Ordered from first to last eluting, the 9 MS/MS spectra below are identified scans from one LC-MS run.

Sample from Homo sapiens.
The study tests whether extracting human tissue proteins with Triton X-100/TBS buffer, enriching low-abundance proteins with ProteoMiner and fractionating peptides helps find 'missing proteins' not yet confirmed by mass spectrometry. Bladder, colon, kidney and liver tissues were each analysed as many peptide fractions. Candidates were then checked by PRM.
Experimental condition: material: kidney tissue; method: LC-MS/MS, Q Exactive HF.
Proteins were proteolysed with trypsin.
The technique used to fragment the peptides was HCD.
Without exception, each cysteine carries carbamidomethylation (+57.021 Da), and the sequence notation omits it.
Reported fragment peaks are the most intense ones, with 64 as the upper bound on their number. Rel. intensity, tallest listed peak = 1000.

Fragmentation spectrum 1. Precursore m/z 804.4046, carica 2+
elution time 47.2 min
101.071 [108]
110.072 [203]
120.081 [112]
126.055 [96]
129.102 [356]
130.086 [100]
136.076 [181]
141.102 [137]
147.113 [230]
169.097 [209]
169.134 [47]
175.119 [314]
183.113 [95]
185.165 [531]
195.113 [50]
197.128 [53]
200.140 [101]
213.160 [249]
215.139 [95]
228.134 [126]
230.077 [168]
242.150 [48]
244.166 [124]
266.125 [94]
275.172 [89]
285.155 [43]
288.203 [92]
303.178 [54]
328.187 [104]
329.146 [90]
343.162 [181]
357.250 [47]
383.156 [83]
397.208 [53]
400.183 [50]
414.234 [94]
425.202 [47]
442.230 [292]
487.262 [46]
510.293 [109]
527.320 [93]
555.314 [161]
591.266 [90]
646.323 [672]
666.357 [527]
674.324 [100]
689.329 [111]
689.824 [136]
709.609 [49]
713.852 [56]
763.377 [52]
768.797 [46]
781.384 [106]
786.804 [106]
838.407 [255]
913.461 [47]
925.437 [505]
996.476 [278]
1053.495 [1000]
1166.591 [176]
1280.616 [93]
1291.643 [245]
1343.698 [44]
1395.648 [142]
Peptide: IVDNLGASGN[Deamidated]SLYQR
Certainty: 99%
Bonds covered: 11 of 14 | Species: Homo sapiens | Residues whose order the peaks leave open: I1-V2, S11-Y13
Assignments: Q immonium = 101.071 | Y immonium = 136.076 | y1 = 175.119 | a2 = 185.165 | int. NL-CO = 200.140 | b2 = 213.160 | int. NL = 228.134 | int. DN = 230.077 | int. LGA = 242.150 | int. NLG = 285.155 | y2 = 303.178 | b3 = 328.187 | int. VDN = 329.146 | int. DNL = 343.162 | int. DNLG = 400.183 | a4 = 414.234 | b4-NH3 = 425.202 | b4 = 442.230 | a5 = 527.320 | b5 = 555.314 | y5 = 666.357 | y13-H2O²⁺ = 689.329 | y13-H2O²⁺ 13C = 689.824 | y6-H2O = 763.377 | y6 = 781.384 | y7 = 838.407 | y8 = 925.437 | y9 = 996.476 | y10 = 1053.495 | y11 = 1166.591 | y12 = 1280.616 | y13 = 1395.648

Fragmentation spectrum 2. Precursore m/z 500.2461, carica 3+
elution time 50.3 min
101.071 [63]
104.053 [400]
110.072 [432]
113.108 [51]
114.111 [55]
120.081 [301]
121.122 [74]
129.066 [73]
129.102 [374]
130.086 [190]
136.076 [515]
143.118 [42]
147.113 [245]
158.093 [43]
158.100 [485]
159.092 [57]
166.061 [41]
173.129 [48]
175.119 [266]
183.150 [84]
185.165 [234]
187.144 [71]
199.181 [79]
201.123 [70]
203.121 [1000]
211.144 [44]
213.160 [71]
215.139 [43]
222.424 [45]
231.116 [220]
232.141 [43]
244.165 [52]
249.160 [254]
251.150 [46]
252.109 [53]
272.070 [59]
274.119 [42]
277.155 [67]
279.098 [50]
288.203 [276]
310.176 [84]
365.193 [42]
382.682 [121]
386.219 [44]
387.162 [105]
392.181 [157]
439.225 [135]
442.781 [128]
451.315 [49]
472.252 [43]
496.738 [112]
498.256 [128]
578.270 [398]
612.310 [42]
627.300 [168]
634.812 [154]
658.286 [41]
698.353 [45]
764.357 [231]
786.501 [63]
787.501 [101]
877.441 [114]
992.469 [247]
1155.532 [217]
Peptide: MVIYDLHESTYK
Certainty: 99%
Bonds covered: 9 of 11 | Species: Homo sapiens | Residues whose order the peaks leave open: M1-V2, S9-T10
Assignments: M immonium = 104.053 | H immonium = 110.072 | y1-H2O = 129.102 | y1-NH3 = 130.086 | Y immonium = 136.076 | y1 = 147.113 | int. VI-CO = 185.165 | a2 = 203.121 | int. VI = 213.160 | b2 = 231.116 | int. IY-CO = 249.160 | int. LH = 251.150 | int. IY = 277.155 | int. YD = 279.098 | y2 = 310.176 | y6²⁺ = 382.682 | int. IYD = 392.181 | y7²⁺ = 439.225 | y8²⁺ = 496.738 | y4 = 498.256 | y9²⁺ = 578.270 | y5 = 627.300 | y10²⁺ = 634.812 | y6 = 764.357 | y7 = 877.441 | y8 = 992.469 | y9 = 1155.532

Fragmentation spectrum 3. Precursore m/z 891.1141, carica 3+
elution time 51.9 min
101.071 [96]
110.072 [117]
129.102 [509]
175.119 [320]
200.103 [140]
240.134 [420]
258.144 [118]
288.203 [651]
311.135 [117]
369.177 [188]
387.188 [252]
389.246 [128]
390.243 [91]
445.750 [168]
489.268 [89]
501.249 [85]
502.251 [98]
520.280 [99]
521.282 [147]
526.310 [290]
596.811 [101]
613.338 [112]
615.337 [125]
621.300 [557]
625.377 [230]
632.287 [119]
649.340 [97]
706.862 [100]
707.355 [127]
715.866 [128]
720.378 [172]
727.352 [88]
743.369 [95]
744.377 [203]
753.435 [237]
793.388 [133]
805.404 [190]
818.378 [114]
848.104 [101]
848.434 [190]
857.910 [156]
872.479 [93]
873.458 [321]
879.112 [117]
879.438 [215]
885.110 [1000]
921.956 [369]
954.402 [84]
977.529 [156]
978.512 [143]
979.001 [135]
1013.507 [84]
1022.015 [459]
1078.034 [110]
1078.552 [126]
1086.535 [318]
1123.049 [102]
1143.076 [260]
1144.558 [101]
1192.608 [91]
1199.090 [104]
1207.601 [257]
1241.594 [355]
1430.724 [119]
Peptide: EKELESIKETYENTSHQVHTLR
Certainty: 99%
Bonds covered: 17 of 21 | Species: Homo sapiens | Residues whose order the peaks leave open: S6-I7, T10-E12, N13-T14
Assignments: Q immonium = 101.071 | H immonium = 110.072 | y1 = 175.119 | b2-H2O = 240.134 | b2 = 258.144 | y2 = 288.203 | b3-H2O = 369.177 | b3 = 387.188 | y3 = 389.246 | y7²⁺ = 445.750 | y8²⁺ = 489.268 | int. HQVH = 502.251 | y4 = 526.310 | y10²⁺ = 596.811 | y5 = 625.377 | y6 = 753.435 | y13²⁺ = 793.388 | y20³⁺ = 805.404 | y21³⁺ = 848.104 | y21³⁺ 13C = 848.434 | y14²⁺ = 857.910 | y7-H2O = 872.479 | y7-NH3 = 873.458 | precursor-H2O³⁺ = 885.110 | y15²⁺ = 921.956 | y8 = 977.529 | y17-NH3²⁺ = 1013.507 | y17²⁺ = 1022.015 | y18-NH3²⁺ = 1078.034 | y18²⁺ = 1086.535 | y19²⁺ = 1143.076 | y10 = 1192.608 | y20-NH3²⁺ = 1199.090 | y20²⁺ = 1207.601

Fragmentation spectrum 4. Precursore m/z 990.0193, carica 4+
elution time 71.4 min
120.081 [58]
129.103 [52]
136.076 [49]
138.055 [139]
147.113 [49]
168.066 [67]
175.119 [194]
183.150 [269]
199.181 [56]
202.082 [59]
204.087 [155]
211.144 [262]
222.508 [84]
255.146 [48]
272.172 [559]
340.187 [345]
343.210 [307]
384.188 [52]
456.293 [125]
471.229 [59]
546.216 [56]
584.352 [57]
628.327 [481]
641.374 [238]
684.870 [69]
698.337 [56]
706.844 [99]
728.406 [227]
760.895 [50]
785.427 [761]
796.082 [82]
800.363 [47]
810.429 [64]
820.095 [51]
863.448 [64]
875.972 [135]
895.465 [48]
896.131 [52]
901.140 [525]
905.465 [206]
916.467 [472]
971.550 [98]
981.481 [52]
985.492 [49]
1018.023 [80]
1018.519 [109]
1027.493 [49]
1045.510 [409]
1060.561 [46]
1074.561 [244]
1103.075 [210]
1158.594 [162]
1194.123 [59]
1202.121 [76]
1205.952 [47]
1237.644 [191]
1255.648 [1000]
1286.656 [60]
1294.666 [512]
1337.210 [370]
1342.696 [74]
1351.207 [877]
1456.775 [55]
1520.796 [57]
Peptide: NSSQEPRPTLSNTIQRPQLGPTANLPLEMGSGQLAPR isolated at M+1
Certainty: 90%
Bonds covered: 22 of 36 | Species: Homo sapiens | Residues whose order the peaks leave open: N1-S2, S3-E5, P6-T13, I14-R16, P17-Q18, P21-T22
Assignments: y1 = 175.119 | int. LP-CO = 183.150 | b2 = 202.082 | int. LP = 211.144 | y2-NH3 = 255.146 | y2 = 272.172 | int. PLE = 340.187 | y3 = 343.210 | int. PTAN = 384.188 | y4 = 456.293 | int. PLEM = 471.229 | b5 = 546.216 | y5 = 584.352 | y12²⁺ = 628.327 | y6 = 641.374 | y13²⁺ = 684.870 | b13-NH3²⁺ = 698.337 | b13²⁺ = 706.844 | y7 = 728.406 | y8 = 785.427 | b24³⁺ = 863.448 | b25³⁺ = 901.140 | b16²⁺ = 905.465 | y9 = 916.467 | b18²⁺ = 1018.023 | b18²⁺ 13C = 1018.519 | y10-H2O = 1027.493 | y10 = 1045.510 | b19²⁺ = 1074.561 | b20²⁺ = 1103.075 | y11 = 1158.594 | b22²⁺ = 1202.121 | b23²⁺ = 1237.644 | y12 = 1255.648 | b24²⁺ = 1294.666 | b25-NH3²⁺ = 1342.696 | b25²⁺ = 1351.207 | b28²⁺ = 1520.796

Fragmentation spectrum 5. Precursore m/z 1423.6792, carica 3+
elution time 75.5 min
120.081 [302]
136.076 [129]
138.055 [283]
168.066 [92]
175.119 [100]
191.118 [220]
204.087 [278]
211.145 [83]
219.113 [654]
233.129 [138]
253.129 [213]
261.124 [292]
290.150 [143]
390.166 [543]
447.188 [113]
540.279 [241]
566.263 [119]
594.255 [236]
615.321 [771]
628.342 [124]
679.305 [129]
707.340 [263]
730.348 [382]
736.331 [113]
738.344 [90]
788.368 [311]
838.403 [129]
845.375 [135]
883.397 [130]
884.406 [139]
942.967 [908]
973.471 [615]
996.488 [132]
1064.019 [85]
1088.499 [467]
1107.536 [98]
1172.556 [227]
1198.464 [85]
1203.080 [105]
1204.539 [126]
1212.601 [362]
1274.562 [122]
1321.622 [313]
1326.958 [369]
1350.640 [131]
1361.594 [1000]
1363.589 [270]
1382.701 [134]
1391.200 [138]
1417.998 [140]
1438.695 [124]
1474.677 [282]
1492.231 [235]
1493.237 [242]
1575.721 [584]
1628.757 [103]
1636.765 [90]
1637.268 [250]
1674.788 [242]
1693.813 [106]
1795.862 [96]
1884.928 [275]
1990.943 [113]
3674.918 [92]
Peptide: FAAPYEGFICESDQTKPLSNQPIVTISADDKDDTANGPR isolated at M+1
Certainty: 90%
Bonds covered: 23 of 38 | Species: Homo sapiens | Residues whose order the peaks leave open: F1-A2, P4-E6, C10-E11, S12-D13, Q14-K16, P17-L18, N20-Q21, P22-I23, A28-D29, T34-P38
Assignments: F immonium = 120.081 | Y immonium = 136.076 | y1 = 175.119 | a2 = 191.118 | int. PL = 211.145 | b2 = 219.113 | int. PY-CO = 233.129 | int. PY = 261.124 | b3 = 290.150 | int. PYE = 390.166 | int. PYEG = 447.188 | int. PLSNQ = 540.279 | int. PYEGF = 594.255 | y6 = 615.321 | b6 = 679.305 | int. PYEGFI = 707.340 | y7 = 730.348 | b7 = 736.331 | y15²⁺ = 788.368 | y8 = 845.375 | b8 = 883.397 | b8 13C = 884.406 | y18²⁺ = 942.967 | y9 = 973.471 | b9 = 996.488 | y20²⁺ = 1064.019 | y10 = 1088.499 | y21²⁺ = 1107.536 | y23²⁺ = 1212.601 | y12 = 1274.562 | y36³⁺ = 1326.958 | y37³⁺ = 1350.640 | y13 = 1361.594 | y26-NH3²⁺ = 1382.701 | y26²⁺ = 1391.200 | y14 = 1474.677 | y28²⁺ = 1492.231 | y15 = 1575.721 | y30²⁺ = 1636.765 | y30²⁺ 13C = 1637.268 | y16 = 1674.788 | y18 = 1884.928

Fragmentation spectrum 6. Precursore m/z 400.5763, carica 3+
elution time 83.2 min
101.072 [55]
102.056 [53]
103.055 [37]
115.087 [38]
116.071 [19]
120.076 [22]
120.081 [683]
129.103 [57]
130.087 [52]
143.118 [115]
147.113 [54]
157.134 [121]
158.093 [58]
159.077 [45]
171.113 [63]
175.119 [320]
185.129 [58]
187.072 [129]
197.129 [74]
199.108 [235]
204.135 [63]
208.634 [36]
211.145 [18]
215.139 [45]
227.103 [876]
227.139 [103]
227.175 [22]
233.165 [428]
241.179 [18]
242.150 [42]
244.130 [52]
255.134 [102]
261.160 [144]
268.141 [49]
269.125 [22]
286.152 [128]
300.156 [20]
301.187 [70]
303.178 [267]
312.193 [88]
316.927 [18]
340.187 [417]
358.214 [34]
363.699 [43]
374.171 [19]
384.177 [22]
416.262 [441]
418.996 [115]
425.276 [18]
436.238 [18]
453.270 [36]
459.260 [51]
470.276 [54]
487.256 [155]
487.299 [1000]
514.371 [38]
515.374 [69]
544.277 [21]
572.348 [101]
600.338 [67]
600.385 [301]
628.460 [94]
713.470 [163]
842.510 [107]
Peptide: FLPEILALQR
Certainty: 99%
Bonds covered: 8 of 9 | Species: Homo sapiens | Residues whose order the peaks leave open: F1-L2
Assignments: Q immonium = 101.072 | E immonium = 102.056 | F immonium = 120.081 | int. LA-CO = 157.134 | y1-NH3 = 158.093 | y1 = 175.119 | int. LA = 185.129 | int. PE-CO = 199.108 | y3²⁺ = 208.634 | int. LP = 211.145 | int. PE = 227.103 | int. IL = 227.175 | a2 = 233.165 | int. LQ = 242.150 | b2 = 261.160 | y2-NH3 = 286.152 | y2 = 303.178 | int. LPE = 340.187 | b3 = 358.214 | y3 = 416.262 | int. LPEI = 453.270 | a4 = 459.260 | b4 = 487.256 | y4 = 487.299 | a5 = 572.348 | b5 = 600.338 | y5 = 600.385 | y6 = 713.470 | y7 = 842.510

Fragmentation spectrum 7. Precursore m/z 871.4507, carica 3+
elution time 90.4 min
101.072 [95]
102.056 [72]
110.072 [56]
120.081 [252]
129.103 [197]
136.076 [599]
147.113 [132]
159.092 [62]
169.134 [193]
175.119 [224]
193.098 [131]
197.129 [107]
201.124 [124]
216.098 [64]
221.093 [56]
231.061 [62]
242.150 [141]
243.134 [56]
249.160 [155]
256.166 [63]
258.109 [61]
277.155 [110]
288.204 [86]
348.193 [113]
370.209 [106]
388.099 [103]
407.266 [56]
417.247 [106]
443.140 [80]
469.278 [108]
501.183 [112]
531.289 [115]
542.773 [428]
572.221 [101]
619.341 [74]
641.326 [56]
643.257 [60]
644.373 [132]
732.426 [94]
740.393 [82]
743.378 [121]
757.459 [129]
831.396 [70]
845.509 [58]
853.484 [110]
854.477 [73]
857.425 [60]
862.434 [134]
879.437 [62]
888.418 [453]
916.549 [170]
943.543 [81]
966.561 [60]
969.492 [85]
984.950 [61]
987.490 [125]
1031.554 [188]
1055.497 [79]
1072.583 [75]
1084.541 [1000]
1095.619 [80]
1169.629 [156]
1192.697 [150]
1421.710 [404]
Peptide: AGLQVGDVILEVNGYPVGGQNDLER
Certainty: 98%
Bonds covered: 13 of 24 | Species: Homo sapiens | Residues whose order the peaks leave open: A1-L3, G6-D7, E11-Y15, G19-D22, L23-E24
Assignments: a2 = 101.072 | E immonium = 102.056 | Y immonium = 136.076 | int. PV-CO = 169.134 | y1 = 175.119 | int. GY-CO = 193.098 | int. PV = 197.129 | int. GY = 221.093 | b3 = 242.150 | int. LE = 243.134 | b4 = 370.209 | y3 = 417.247 | b5 = 469.278 | y10²⁺ = 542.773 | b7 = 641.326 | b8 = 740.393 | y7 = 831.396 | b9 = 853.484 | y8 = 888.418 | b10 = 966.561 | y9 = 987.490 | y10 = 1084.541

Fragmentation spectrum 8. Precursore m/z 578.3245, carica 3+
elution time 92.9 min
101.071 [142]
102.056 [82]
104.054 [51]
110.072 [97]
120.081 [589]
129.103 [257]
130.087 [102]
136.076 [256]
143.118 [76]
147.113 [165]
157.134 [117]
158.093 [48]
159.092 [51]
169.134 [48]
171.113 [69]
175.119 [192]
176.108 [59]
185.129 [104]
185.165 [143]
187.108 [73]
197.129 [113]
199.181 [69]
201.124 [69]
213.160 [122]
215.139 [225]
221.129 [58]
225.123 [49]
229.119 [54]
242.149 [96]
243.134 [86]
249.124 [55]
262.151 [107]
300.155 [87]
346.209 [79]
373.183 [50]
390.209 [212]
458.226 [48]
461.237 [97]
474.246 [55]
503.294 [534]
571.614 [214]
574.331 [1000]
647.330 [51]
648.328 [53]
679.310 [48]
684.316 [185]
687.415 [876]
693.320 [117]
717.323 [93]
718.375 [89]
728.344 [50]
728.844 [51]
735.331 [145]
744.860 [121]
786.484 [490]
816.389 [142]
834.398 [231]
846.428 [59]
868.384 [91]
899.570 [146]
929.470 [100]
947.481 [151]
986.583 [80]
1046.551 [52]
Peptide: FTQGATEVLVLALQSR
Certainty: 99%
Bonds covered: 10 of 15 | Species: Homo sapiens | Residues whose order the peaks leave open: F1-T2, Q3-E7
Assignments: Q immonium = 101.071 | E immonium = 102.056 | F immonium = 120.081 | int. LA-CO = 157.134 | y1-NH3 = 158.093 | y1 = 175.119 | int. LA = 185.129 | int. VL-CO = 185.165 | int. EV-CO = 201.124 | int. VL = 213.160 | a2 = 221.129 | int. EV = 229.119 | int. LQ = 242.149 | b2 = 249.124 | y2 = 262.151 | y3-NH3 = 373.183 | y3 = 390.209 | y4 = 503.294 | y5 = 574.331 | y6 = 687.415 | b7-H2O = 717.323 | b7 = 735.331 | y7 = 786.484 | b8-H2O = 816.389 | b8 = 834.398 | y8 = 899.570 | b9-H2O = 929.470 | b9 = 947.481 | b10 = 1046.551

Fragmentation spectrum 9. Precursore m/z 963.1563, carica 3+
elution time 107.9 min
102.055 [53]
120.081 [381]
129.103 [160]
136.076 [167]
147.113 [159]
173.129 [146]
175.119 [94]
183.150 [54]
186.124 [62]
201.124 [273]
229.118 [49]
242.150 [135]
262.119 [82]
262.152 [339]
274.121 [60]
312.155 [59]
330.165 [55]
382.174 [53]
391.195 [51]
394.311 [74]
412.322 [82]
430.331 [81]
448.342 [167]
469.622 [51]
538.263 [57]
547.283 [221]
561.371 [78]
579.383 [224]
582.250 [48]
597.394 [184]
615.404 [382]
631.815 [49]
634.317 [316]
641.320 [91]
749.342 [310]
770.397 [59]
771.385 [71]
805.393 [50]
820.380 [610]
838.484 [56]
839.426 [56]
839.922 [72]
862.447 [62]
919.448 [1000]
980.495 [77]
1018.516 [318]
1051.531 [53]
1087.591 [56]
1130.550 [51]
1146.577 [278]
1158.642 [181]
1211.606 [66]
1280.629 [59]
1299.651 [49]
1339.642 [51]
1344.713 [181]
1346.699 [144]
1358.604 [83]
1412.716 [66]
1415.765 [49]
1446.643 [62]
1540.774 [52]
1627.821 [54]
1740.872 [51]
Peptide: EVLFLHVNDGSSLESLQVVADSGLDSR isolated at M+1
Certainty: 90%
Bonds covered: 13 of 26 | Species: Homo sapiens | Residues whose order the peaks leave open: E1-V2, L3-V7, N8-S11, S12-E14, S15-L16, G23-D25
Assignments: a1 = 102.055 | F immonium = 120.081 | y1 = 175.119 | a2 = 201.124 | b2 = 229.118 | int. LQ = 242.150 | y2 = 262.152 | int. SLE-H2O = 312.155 | int. SLE = 330.165 | y5 = 547.283 | y6 = 634.317 | y7 = 749.342 | b15-H2O²⁺ = 805.393 | y8 = 820.380 | b7 = 838.484 | y9 = 919.448 | y10 = 1018.516 | y11 = 1146.577 | b11 = 1211.606 | b12-H2O = 1280.629 | y13 = 1346.699 | b14 = 1540.774 | b16 = 1740.872